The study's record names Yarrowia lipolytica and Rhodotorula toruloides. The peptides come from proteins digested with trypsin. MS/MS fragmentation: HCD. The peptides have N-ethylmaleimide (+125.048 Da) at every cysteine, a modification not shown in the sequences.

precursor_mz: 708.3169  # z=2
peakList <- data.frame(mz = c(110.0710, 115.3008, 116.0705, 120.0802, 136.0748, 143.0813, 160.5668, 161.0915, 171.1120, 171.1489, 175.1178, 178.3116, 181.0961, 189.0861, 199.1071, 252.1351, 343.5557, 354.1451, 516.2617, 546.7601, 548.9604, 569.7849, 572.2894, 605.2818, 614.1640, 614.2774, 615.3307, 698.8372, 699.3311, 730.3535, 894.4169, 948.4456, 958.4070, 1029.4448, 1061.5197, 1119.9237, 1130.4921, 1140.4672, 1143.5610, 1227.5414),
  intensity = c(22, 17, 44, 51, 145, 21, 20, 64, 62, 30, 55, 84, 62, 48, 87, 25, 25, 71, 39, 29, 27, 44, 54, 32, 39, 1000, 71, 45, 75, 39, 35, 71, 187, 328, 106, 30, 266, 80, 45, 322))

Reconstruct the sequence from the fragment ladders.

The uncharged mass of the precursor at m/z 708.3169 (2+) is 1414.619 Da.

y ladder as read from the C-terminus, with water plus a proton (19.018) as the base:
y1 175.1178: +156.1000 = R
y3 516.2617: +341.1439 = a gap that fits C(+125.05) + L/I (order open)
y4 615.3307: +99.0690 = V
y5 730.3535: +115.0228 = D
y6 958.4070: +228.0535 = C(+125.05)
y7 1029.4448: +71.0378 = A
y8 1130.4921: +101.0473 = T
y9 1227.5414: +97.0493 = P
Last y -> MH+ (whole peptide): 188.09 = a gap that fits S + T (order open)

These singly charged ions give only part of the sequence: [188.09]PTACDV[341.1439]R.

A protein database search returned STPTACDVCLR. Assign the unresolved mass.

Gap 188.09 -> ST (188.080)
Gap 341.1439 -> C(nem)L (341.141)
Calculated mass 1414.622 Da; observed 1414.619 Da.

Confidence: confident, 99%
Ion assignments:
161.0915  a2+
171.1120  int(TP-CO)
175.1178  y1+
181.0961  int(TP-H2O)
189.0861  b2+
199.1071  int(TP)
516.2617  y3+
614.2774  y9++
615.3307  y4+
730.3535  y5+
958.4070  y6+
1029.4448  y7+
1130.4921  y8+
1227.5414  y9+